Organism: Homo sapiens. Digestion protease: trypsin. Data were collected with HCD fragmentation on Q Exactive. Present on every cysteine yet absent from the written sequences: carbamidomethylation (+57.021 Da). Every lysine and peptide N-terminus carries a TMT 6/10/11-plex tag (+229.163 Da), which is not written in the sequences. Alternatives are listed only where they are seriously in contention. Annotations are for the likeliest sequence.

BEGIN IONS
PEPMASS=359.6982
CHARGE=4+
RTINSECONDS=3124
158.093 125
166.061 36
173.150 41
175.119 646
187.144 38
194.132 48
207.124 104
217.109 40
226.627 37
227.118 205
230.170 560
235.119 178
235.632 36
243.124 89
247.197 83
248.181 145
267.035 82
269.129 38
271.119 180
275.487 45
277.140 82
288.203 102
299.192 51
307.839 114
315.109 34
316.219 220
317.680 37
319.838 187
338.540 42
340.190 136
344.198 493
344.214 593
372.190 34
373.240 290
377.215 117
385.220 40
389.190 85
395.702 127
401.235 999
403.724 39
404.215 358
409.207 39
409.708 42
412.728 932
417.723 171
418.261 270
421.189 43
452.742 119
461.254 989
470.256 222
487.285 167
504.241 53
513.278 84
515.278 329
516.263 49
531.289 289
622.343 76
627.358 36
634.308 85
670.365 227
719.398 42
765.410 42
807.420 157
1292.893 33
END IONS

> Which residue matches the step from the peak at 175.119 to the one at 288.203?
The separation is 113.084, consistent with leucine or isoleucine (L/I) at residue mass 113.084.

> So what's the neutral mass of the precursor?
M = (m/z − 1.00728) × 4 = 1434.764 Da.

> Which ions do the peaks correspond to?
y1 +R: 175.119
y2 +L: 288.203
y4 +EN: 531.289
y5(2+) +R: 344.198
y6(2+) +H: 412.728
y6(3+): 275.487
y7(2+) +P: 461.254
y7(3+): 307.839
b1 +N: 344.214
b2 +G: 401.235
b3 +N: 515.278
y1-NH3: 158.093
y3-NH3: 385.220
y4-H2O: 513.278
y5-NH3: 670.365
y6-NH3: 807.420
y6-H2O(2+): 403.724
y6-NH3(2+): 404.215
y7-NH3(2+): 452.742
a1: 316.219
a2: 373.240
a3: 487.285
internal-PH-CO: 207.124
internal-PH: 235.119
internal-PHREN: 634.308
intact tag: 230.170

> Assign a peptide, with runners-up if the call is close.
NGNPHRENLR
Confidence in the match: 99%